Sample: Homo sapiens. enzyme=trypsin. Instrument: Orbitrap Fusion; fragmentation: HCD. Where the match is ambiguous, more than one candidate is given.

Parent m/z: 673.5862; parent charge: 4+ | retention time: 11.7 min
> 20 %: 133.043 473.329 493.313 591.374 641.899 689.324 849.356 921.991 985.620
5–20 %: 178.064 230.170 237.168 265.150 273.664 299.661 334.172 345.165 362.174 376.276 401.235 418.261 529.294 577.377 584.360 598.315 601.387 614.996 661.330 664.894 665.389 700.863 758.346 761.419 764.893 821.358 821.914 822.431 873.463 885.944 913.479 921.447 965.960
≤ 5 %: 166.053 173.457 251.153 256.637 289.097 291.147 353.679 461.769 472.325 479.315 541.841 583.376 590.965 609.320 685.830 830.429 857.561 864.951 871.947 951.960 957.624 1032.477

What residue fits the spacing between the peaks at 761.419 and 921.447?
The gap amounts to 160.028; the matching residue is cysteine (C) with carbamidomethylation at residue mass 160.031.

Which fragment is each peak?
- 376.28: y1
- 473.33: y2
- 237.17: y2++
- 601.39: y3
- 761.42: y4
- 921.45: y5
- 873.46: y10++
- 921.99: y11++
- 615.00: y11+++
- 401.24: b2
- 529.29: b3
- 689.32: b4
- 849.36: b5
- 700.86: b8++
- 764.89: b9++
- 821.91: b10++
- 885.94: b11++
- 965.96: b12++
- 583.38: y3-H2O
- 584.36: y3-NH3
- 1032.48: y6-NH3
- 864.95: y10-NH3++
- 913.48: y11-NH3++
- 661.33: a4
- 821.36: a5
- 289.10: internal QC[Carbamidomethyl]
- 133.04: imm(C(cam))
- 230.17: cleaved tag

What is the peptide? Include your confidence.
#1 [TMT6plex]-GNQC[Carbamidomethyl]C[Carbamidomethyl]PPK[TMT6plex]QNQC[Carbamidomethyl]C[Carbamidomethyl]QPK[TMT6plex] | 99%

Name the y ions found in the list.
y1, y2, y3, y4, y5, y10 and y11.

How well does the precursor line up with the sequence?
The theoretical m/z is 673.5852, which gives an error of +1.4 ppm.

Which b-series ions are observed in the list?
b2, b3, b4, b5, b8, b9, b10, b11 and b12.

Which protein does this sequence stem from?
Sperm mitochondrial-associated cysteine-rich protein (SMCP, P49901), residues 31 to 46.